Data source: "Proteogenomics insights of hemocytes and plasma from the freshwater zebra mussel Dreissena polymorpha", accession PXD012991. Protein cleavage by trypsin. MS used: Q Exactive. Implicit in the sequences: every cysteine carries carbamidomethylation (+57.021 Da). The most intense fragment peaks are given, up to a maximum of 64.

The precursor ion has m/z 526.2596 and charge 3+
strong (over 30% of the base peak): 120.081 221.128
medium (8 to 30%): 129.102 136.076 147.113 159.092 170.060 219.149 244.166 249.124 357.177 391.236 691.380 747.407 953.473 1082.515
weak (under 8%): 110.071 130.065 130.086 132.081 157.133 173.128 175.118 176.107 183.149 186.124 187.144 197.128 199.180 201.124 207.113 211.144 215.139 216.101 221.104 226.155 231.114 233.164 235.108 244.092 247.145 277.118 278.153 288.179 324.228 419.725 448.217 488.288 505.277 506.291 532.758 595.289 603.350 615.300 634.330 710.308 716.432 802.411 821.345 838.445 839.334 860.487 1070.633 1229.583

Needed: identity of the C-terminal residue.
Lysine, i.e. K.

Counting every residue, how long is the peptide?
Residue count: 13.

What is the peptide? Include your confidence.
VFTFEDFGKDFPK (99%)

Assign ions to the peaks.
[(120.081, "Imm-F"), (129.102, "y1-H2O"), (130.086, "y1-NH3"), (147.113, "y1"), (186.124, "GK internal"), (219.149, "a2"), (221.128, "FT-CO internal"), (226.155, "y2-H2O"), (231.114, "FT-H2O internal"), (244.166, "y2"), (247.145, "b2"), (249.124, "FT internal"), (277.118, "FE internal"), (391.236, "y3"), (419.725, "y7(2+)"), (448.217, "DFGK internal"), (532.758, "y9-H2O(2+)"), (615.300, "y10(2+)"), (691.380, "y6"), (838.445, "y7"), (953.473, "y8"), (1082.515, "y9"), (1229.583, "y10")]

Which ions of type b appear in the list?
b2.

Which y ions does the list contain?
y1, y2, y3, y6, y7, y8, y9 and y10.

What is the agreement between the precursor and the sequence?
theoretical_mz=526.2609; error=-2.5 ppm.

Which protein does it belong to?
Choline/carnitine acyltransferase domain-containing protein (DPMN_151398, A0A9D4J2X4), residues 408 to 420 (shared; other genes: 1).